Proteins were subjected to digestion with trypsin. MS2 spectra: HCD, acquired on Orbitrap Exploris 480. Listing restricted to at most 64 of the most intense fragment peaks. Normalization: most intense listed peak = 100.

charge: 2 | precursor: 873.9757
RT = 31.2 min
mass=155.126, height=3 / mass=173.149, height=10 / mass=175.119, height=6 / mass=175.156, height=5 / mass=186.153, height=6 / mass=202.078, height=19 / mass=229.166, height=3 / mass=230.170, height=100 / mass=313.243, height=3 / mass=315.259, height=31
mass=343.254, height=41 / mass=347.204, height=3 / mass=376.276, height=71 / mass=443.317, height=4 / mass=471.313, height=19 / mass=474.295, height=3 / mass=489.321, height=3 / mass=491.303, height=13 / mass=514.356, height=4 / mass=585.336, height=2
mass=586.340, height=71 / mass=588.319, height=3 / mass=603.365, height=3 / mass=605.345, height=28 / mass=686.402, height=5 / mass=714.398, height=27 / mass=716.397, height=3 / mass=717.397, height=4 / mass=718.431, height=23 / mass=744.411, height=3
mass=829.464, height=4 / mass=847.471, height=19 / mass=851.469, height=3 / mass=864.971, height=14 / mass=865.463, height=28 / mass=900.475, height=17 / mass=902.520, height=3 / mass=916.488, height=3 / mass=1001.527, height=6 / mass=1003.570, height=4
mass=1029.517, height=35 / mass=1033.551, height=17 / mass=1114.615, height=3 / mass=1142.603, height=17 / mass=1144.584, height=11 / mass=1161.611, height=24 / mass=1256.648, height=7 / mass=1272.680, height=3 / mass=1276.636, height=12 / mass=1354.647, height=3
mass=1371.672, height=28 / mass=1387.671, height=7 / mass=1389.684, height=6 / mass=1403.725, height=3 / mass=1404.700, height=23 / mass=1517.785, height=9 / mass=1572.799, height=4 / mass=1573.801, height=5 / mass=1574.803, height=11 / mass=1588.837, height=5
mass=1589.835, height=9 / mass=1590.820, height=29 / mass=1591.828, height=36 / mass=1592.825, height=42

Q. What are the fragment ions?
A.
m/z 376.28: y1 +K(tmt)
m/z 491.30: y2 +D
m/z 605.35: y3 +N
m/z 718.43: y4 +I
m/z 847.47: y5 +E
m/z 1033.55: y6 +W
m/z 1161.61: y7 +Q
m/z 1276.64: y8 +D
m/z 1404.70: y9 +Q
m/z 343.25: b1 +(tmt)-I
m/z 471.31: b2 +Q
m/z 586.34: b3 +D
m/z 714.40: b4 +Q
m/z 900.48: b5 +W
m/z 1029.52: b6 +E
m/z 1142.60: b7 +I
m/z 1256.65: b8 +N
m/z 1371.67: b9 +D
m/z 588.32: y3-NH3
m/z 829.46: y5-H2O
m/z 1144.58: y7-NH3
m/z 1387.67: y9-NH3
m/z 1354.65: b9-NH3
m/z 315.26: a1
m/z 443.32: a2
m/z 686.40: a4
m/z 1001.53: a6
m/z 1114.62: a7
m/z 864.97: parent-H2O^2
m/z 865.46: parent-NH3^2
m/z 230.17: whole tag

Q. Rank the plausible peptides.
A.
#1 (tmt)-IQDQWEINDK(tmt) [confident, 99%]

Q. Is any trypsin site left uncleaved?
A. None were missed.

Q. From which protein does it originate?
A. TonB-dependent receptor (EG352_20275, A0AAD0Z3Y7, Chryseobacterium indologenes), residues 382 to 391 (other genes whose proteins hold it: 2).

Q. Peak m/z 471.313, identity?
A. The ion b2 gives the peak at m/z 471.313; it corresponds to the first 2 residues (IQ), charge 1+.